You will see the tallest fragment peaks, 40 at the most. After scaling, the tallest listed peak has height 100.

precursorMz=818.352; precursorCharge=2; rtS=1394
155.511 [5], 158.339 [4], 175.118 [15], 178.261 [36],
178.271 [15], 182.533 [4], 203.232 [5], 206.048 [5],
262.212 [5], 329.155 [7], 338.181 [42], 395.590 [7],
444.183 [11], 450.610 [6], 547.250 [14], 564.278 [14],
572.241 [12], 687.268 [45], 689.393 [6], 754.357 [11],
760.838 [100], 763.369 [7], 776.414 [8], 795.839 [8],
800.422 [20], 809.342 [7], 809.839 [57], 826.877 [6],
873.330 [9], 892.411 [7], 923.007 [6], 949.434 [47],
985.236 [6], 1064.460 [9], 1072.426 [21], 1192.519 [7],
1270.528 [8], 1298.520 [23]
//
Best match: N(deam)GRDQDGEQAPEYR [99%]
Chemical formula: C65H98N22O28
Monoisotopic mass: 1634.6921 Da
Matched intensity: 74%
Bonds covered: 10 of 13
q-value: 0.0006
Neutral mass: 1634.689 Da
Peak annotations: 175.118 y1, 338.181 y2, 564.278 y4, 763.369 y6, 892.411 y7, 949.434 y8, 1064.460 y9, 1192.519 y10, 760.838 y13++, 329.155 b3, 444.183 b4, 572.241 b5, 687.268 b6, 873.330 b8, 1072.426 b10, 1298.520 b12, 547.250 y4-NH3, 1270.528 a12, 809.342 p-H2O++, 809.839 p-NH3++

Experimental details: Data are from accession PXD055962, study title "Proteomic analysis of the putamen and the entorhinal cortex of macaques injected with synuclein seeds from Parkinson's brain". Sample conditions: organism: Papio (baboon). Proteolysis was carried out with trypsin. MS2 spectra: HCD, acquired on Orbitrap Fusion Lumos.